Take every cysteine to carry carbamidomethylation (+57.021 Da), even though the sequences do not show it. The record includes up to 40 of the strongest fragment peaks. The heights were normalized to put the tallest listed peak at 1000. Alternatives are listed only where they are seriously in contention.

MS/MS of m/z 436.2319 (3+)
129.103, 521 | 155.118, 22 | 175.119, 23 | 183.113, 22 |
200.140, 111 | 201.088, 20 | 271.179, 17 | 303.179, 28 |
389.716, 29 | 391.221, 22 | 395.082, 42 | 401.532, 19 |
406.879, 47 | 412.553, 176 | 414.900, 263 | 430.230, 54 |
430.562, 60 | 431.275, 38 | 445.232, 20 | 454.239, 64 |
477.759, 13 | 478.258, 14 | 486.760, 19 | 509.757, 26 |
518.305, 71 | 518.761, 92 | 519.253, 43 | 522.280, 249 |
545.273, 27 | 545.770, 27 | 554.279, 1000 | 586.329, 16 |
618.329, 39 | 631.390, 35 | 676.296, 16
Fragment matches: y1 +R (175.119); y2 +Q (303.179); y3 +K (431.275); y4 +S (518.305); y5 +L (631.390); y6++ +M[Oxidation] (389.716); y7++ +E (454.239); y8++ +E (518.761); y9++ +A (554.279); y10++ +K (618.329); y10+++ (412.553); b2 +AK (200.140); b3 +A (271.179); b6 +EEM[Oxidation] (676.296); y7-H2O++ (445.232); y8-CH4SO++ (486.760); y8-H2O++ (509.757); y9-CH4SO++ (522.280); y9-H2O++ (545.273); y9-NH3++ (545.770); y10-CH4SO++ (586.329); b2-NH3 (183.113); prec-CH4SO+++ (414.900); prec-H2O+++ (430.230); prec-NH3+++ (430.562); int AE (201.088)
Peptide: AKAEEM[Oxidation]LSKQR
ID confidence: 0.99
PTMs: oxidation on M6; Monoisotopic mass: 1305.6711 Da; Precursor mass error: +2.1 ppm; Bonds covered: 10 of 10; Source protein: Growth factor receptor-bound protein 2 (GRB2, P62993); Protein's organism: Homo sapiens; Precursor neutral mass: 1305.674 Da; Residues the ladder does not order: none

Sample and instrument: The sample was obtained from Homo sapiens. Peptides were generated by digestion with trypsin. Fragmentation technique: HCD.